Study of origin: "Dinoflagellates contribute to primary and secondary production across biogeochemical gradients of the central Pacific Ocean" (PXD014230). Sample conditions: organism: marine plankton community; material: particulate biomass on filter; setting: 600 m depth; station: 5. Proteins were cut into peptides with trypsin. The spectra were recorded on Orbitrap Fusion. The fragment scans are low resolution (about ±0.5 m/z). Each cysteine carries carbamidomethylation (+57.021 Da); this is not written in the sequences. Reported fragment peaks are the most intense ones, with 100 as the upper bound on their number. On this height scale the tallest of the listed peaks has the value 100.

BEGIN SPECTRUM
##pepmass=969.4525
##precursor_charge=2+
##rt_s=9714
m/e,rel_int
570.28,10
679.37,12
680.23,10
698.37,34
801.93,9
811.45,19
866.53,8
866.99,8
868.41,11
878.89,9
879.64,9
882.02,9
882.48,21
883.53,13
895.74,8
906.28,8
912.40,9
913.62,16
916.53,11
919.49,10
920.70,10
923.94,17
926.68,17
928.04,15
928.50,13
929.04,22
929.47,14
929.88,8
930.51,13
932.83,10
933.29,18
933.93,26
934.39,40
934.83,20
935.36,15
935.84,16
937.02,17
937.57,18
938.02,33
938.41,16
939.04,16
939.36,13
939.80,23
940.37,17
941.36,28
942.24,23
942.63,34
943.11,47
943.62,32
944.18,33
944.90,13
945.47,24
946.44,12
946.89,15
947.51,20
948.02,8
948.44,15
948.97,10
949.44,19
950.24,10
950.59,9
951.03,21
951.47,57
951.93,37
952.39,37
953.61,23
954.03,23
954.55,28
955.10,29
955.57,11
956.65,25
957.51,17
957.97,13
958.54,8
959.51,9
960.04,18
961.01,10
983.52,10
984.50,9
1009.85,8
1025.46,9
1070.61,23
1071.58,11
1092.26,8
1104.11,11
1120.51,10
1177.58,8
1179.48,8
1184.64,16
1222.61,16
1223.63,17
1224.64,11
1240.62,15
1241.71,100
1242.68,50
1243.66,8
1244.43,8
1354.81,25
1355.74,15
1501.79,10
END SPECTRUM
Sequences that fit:
#1 M(ox)STTFIGNSTAIQEM(ox)FK	99%
PTMs: oxidation on M1 and oxidation on M15
Chemical formula: C83H132N20O29S2
Calculated monoisotopic mass: 1936.8911 Da
Error: -0.3 ppm
Bond coverage: 10 of 16
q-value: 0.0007
Measured neutral mass: 1936.890 Da
Annotation: 570.28 -> y4, 679.37 -> b6-H2O, 698.37 -> y5, 811.45 -> y6, 868.41 -> b8, 882.48 -> y7, 883.53 -> y7 M+1, 937.57 -> b9-H2O, 983.52 -> y8, 1070.61 -> y9, 1071.58 -> y9 M+1, 1184.64 -> y10, 1222.61 -> b12-H2O, 1223.63 -> b12-NH3 or y11-H2O, 1240.62 -> b12, 1241.71 -> y11, 1242.68 -> y11 M+1, 1354.81 -> y12, 1355.74 -> y12 M+1, 1501.79 -> y13